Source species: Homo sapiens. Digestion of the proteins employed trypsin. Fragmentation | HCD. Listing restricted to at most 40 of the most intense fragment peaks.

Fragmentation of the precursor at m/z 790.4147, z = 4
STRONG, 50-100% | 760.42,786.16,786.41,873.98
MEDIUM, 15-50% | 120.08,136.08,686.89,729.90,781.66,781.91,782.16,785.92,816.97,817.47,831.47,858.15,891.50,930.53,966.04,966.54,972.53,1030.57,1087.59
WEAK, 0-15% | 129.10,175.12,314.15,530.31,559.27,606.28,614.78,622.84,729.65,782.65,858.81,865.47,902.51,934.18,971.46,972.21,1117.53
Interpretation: EDNQTNRLQEALNLFKSIWNNRWLR, confident
Chemical formula: C139H216N44O41 | Calculated mass: 3157.6170 Da | Error: +4.0 ppm | Explained intensity: 71% | Backbone bonds with an ion: 13 of 24 | Source protein: Guanine nucleotide-binding protein G(s) subunit alpha isoforms short (GNAS, P63092) | Protein's organism: Homo sapiens
Ion assignments: precursor-NH3++++ isotope (786.41), precursor-NH3++++ (786.16), y13++ (873.98), y11++ (760.42), precursor-H2O++++ (785.92), y16++ (1030.57), y21+++ (891.50), y23+++ isotope (972.53), y14++ (930.53), y15++ isotope (966.54), y12++ isotope (817.47), y10++ (686.89), y12++ (816.97), immonium F (120.08), y15++ (966.04), y9++ (622.84), y23+++ (972.21), y13-NH3++ (865.47), b8 (971.46), y1 (175.12), y22+++ (934.18), b10-NH3++ (606.28), b10++ (614.78)